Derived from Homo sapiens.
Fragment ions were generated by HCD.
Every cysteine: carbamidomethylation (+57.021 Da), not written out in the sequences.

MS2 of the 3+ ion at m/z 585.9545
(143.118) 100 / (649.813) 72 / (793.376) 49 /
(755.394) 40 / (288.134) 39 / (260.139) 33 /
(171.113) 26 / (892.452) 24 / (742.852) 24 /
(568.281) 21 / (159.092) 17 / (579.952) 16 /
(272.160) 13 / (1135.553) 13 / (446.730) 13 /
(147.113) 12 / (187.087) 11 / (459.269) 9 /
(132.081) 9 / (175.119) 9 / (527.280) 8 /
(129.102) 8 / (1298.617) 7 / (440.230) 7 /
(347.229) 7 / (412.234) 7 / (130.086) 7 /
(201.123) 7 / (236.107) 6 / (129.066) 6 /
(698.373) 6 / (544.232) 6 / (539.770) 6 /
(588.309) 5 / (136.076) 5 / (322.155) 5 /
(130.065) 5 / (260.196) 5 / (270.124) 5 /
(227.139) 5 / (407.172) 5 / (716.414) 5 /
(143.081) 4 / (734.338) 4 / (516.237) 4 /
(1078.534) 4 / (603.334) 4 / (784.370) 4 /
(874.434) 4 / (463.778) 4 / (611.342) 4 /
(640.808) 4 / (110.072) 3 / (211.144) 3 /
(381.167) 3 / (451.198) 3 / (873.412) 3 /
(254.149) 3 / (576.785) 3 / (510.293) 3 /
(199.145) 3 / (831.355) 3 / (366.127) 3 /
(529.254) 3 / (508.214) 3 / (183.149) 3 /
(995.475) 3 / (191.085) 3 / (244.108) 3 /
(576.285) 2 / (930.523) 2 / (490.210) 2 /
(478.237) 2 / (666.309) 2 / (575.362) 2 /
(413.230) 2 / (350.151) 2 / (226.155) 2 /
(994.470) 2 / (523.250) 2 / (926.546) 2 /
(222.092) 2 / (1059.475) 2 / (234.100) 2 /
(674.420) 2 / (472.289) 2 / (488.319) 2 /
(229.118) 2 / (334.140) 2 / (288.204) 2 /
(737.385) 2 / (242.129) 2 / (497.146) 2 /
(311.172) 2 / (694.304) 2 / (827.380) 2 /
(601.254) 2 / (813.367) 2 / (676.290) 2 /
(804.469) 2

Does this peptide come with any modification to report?
None to report.

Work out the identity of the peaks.
mz,ion
147.113,y1
260.196,y2
347.229,y3
510.293,y4
611.342,y5
698.373,y6
755.394,y7
892.452,y8
446.730,y8(2+)
1078.534,y9
539.770,y9(2+)
1135.553,y10
568.281,y10(2+)
1298.617,y11
649.813,y11(2+)
742.852,y12(2+)
793.376,y13(2+)
529.254,y13(3+)
171.113,b2
272.160,b3
129.102,y1-18
130.086,y1-17
737.385,y7-18
640.808,y11-18(2+)
734.338,y12-17(2+)
784.370,y13-18(2+)
254.149,b3-18
440.230,b4-18
143.118,a2
579.952,prec-18(3+)
201.123,int SL
244.108,int GW
260.139,int TW-28
270.124,int TW-18
288.134,int TW
322.155,int WY-28
350.151,int WY
381.167,int GWH
407.172,int WYG
451.198,int TWY
544.232,int YGWH
110.072,imm. H
136.076,imm. Y
159.092,imm. W

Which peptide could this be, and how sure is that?
GITWYGWHGSTYSLK (prob. 99%)